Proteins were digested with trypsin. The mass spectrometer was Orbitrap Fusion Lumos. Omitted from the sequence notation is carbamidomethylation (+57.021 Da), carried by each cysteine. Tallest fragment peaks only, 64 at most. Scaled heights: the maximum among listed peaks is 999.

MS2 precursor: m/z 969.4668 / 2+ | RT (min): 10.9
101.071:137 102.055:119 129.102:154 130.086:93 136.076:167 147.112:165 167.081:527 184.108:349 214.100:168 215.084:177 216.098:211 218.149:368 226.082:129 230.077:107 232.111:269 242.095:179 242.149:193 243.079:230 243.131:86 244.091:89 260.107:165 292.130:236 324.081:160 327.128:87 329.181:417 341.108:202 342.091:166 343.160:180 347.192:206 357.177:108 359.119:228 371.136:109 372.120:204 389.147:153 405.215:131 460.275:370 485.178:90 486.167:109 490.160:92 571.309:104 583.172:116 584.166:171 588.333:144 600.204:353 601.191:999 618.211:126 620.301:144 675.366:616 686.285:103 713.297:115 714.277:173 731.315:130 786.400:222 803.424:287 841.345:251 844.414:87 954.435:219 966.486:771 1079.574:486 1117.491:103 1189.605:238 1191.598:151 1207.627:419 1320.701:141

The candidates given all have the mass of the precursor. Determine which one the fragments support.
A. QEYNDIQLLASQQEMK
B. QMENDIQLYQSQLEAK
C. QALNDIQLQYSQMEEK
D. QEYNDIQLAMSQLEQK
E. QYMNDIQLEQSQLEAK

B, peptide QMENDIQLYQSQLEAK. A count of matched b and y ions gives 1 for A, 14 for B, 1 for C, 1 for D and 8 for E.

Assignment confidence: very strong, 99%
Assigned peaks: 101.071 = a1, 102.055 = imm. E, 129.102 = y1-H2O, 130.086 = y1-NH3, 136.076 = imm. Y, 147.112 = y1, 216.098 = int(QS), 218.149 = y2, 226.082 = int(EN-H2O), 230.077 = int(ND), 232.111 = a2, 242.095 = b2-H2O, 242.149 = int(IQ), 243.079 = b2-NH3, 243.131 = int(LE), 244.091 = int(EN), 260.107 = b2, 292.130 = int(YQ), 329.181 = y3-H2O, 341.108 = int(END-H2O), 343.160 = int(NDI), 347.192 = y3, 357.177 = int(DIQ), 359.119 = int(END), 371.136 = b3-H2O, 372.120 = b3-NH3, 389.147 = b3, 405.215 = int(QLY), 460.275 = y4, 485.178 = b4-H2O, 486.167 = b4-NH3, 490.160 = int(MEND), 571.309 = y5-NH3, 588.333 = y5, 600.204 = b5-H2O, 601.191 = b5-NH3, 618.211 = b5, 675.366 = y6, 713.297 = b6-H2O, 714.277 = b6-NH3, 786.400 = y7-NH3, 803.424 = y7, 841.345 = b7-H2O, 954.435 = b8-H2O, 966.486 = y8, 1079.574 = y9, 1117.491 = b9-H2O, 1207.627 = y10, 1320.701 = y11